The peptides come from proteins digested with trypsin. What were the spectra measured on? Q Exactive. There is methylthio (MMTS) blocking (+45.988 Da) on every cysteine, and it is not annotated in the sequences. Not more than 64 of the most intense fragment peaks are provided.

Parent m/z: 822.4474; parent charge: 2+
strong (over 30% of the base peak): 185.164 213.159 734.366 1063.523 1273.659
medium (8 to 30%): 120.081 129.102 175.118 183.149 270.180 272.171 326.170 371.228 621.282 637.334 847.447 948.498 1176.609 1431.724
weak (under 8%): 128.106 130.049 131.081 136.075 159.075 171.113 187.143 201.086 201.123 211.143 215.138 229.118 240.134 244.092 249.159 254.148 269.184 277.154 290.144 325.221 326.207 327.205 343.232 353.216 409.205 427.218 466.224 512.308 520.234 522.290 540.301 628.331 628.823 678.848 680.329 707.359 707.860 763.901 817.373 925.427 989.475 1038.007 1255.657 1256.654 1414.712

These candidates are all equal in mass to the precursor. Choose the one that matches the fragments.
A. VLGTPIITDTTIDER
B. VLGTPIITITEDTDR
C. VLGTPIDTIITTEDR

C = VLGTPIDTIITTEDR.

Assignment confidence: 0.99
Peak annotations:
131.081 → internal GT-CO
159.075 → internal GT
171.113 → internal LG
175.118 → y1
183.149 → internal PI-CO
185.164 → a2
187.143 → internal TI-CO
201.123 → internal ID-CO
211.143 → internal PI
213.159 → b2
215.138 → internal TI
229.118 → internal ID
270.180 → b3
290.144 → y2
326.170 → internal PID
343.232 → a4
353.216 → b4-H2O
371.228 → b4
427.218 → internal TPID
520.234 → y4
540.301 → internal PIDTI
621.282 → y5
628.331 → y11-H2O++
628.823 → y11-NH3++
637.334 → y11++
678.848 → y12-H2O++
707.359 → y13-H2O++
707.860 → y13-NH3++
734.366 → y6
763.901 → y14-H2O++
847.447 → y7
948.498 → y8
1063.523 → y9
1176.609 → y10
1255.657 → y11-H2O
1256.654 → y11-H2O isotope
1273.659 → y11
1414.712 → y13-NH3
1431.724 → y13